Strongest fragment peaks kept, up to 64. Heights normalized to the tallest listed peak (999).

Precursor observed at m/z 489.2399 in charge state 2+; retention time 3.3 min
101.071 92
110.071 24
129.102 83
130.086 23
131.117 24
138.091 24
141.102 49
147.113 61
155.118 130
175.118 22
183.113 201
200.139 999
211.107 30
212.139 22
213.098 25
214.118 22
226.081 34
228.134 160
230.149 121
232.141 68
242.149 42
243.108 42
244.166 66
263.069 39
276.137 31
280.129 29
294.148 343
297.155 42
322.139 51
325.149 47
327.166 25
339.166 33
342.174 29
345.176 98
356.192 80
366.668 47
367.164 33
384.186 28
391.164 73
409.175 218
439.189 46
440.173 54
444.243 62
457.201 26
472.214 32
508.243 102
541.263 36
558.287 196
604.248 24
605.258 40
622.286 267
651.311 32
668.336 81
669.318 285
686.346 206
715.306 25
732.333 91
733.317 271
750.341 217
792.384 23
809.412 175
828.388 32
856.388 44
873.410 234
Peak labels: 101.071 (imm Q), 129.102 (y1-H2O), 130.086 (y1-NH3), 147.113 (y1), 200.139 (a2), 211.107 (b2-NH3), 214.118 (internal-NV), 228.134 (b2), 230.149 (y2-CH4SO), 242.149 (internal-LQ), 243.108 (internal-QN), 263.069 (internal-DM(+15.99)), 276.137 (y2-H2O), 294.148 (y2), 339.166 (b3-NH3), 342.174 (internal-QNV), 345.176 (y3-CH4SO), 356.192 (b3), 366.668 (y6-H2O²⁺), 367.164 (y6-NH3²⁺), 391.164 (y3-H2O), 409.175 (y3), 444.243 (y4-CH4SO), 457.201 (internal-QNVD), 508.243 (y4), 558.287 (y5-CH4SO), 605.258 (y5-NH3), 622.286 (y5), 686.346 (y6-CH4SO), 732.333 (y6-H2O), 733.317 (y6-NH3), 750.341 (y6)
Proposed peptide: NLQNVDM(+15.99)K - secure, 99%
Modified residues: oxidation on M7 | Calculated monoisotopic mass: 976.4648 Da | Precursor error: +0.5 ppm | Matched intensity: 67% | Measured neutral mass: 976.465 Da | Order not shown by the fragments: N1-L2

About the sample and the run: Proteolytic enzyme: trypsin. What were the spectra measured on? Orbitrap Fusion Lumos.